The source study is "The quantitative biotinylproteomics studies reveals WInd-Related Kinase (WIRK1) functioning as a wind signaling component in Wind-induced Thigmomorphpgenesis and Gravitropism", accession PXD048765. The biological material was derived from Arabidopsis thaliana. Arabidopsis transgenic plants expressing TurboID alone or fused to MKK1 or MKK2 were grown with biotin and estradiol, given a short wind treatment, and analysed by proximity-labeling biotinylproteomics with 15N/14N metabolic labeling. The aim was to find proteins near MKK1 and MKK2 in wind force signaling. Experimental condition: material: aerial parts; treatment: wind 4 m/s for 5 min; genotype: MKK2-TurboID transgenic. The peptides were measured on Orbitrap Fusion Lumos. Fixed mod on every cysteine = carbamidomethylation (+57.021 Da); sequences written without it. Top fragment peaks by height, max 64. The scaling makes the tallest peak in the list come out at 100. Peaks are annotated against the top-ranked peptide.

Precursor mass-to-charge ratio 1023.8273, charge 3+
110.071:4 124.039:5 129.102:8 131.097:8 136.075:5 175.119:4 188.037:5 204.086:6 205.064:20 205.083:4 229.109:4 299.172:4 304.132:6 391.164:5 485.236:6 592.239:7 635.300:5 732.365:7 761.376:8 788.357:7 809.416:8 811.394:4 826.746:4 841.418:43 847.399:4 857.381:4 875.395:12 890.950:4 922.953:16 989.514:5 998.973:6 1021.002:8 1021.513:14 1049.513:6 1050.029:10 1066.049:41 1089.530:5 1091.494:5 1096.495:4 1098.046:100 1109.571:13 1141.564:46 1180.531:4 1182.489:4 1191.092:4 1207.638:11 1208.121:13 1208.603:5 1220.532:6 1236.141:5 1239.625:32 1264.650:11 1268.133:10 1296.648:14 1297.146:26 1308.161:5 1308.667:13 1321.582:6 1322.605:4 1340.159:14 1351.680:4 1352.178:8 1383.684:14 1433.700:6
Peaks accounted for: -
Candidate peptides: unknown
Measured neutral mass: 3068.460 Da